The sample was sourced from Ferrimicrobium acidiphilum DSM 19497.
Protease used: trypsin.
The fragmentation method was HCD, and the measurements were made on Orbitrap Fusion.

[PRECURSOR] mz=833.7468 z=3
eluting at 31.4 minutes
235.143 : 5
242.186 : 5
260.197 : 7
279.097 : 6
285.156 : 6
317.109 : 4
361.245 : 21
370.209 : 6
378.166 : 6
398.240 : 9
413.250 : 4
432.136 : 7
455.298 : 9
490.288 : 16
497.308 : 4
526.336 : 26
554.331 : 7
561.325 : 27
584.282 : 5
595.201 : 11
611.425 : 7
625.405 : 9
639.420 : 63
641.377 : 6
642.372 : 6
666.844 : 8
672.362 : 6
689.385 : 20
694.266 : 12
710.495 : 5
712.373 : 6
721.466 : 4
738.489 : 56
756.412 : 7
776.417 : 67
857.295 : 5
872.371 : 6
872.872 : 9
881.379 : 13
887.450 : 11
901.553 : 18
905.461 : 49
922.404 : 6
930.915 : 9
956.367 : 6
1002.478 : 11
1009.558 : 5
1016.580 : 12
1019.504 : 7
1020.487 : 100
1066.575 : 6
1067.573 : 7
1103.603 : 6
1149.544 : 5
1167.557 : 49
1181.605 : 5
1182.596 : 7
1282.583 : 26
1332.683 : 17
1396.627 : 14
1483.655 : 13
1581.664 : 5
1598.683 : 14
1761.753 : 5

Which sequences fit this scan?
IKNVAIVYDSNDFDQ(deam)SQAETLK
Reliability: 99%

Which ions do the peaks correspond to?
242.186 -> b2, 260.197 -> y2, 279.097 -> int. YD, 285.156 -> int. NVA, 317.109 -> int. DSN, 361.245 -> y3, 378.166 -> int. VYD, 398.240 -> int. NVAI, 413.250 -> int. KNVA, 432.136 -> int. DSND, 455.298 -> b4, 490.288 -> y4, 526.336 -> b5, 561.325 -> y5, 584.282 -> y10++, 611.425 -> a6, 639.420 -> b6, 666.844 -> b12++, 672.362 -> y6-NH3, 689.385 -> y6, 710.495 -> a7, 721.466 -> b7-NH3, 738.489 -> b7, 776.417 -> y7, 872.371 -> y15-H2O++, 872.872 -> y15-NH3++, 881.379 -> y15++, 887.450 -> y8-H2O, 901.553 -> b8, 905.461 -> y8, 922.404 -> y16-NH3++, 930.915 -> y16++, 1002.478 -> y9-H2O, 1016.580 -> b9, 1020.487 -> y9, 1103.603 -> b10, 1149.544 -> y10-H2O, 1167.557 -> y10, 1282.583 -> y11, 1332.683 -> b12, 1396.627 -> y12, 1483.655 -> y13, 1581.664 -> y14-NH3, 1598.683 -> y14, 1761.753 -> y15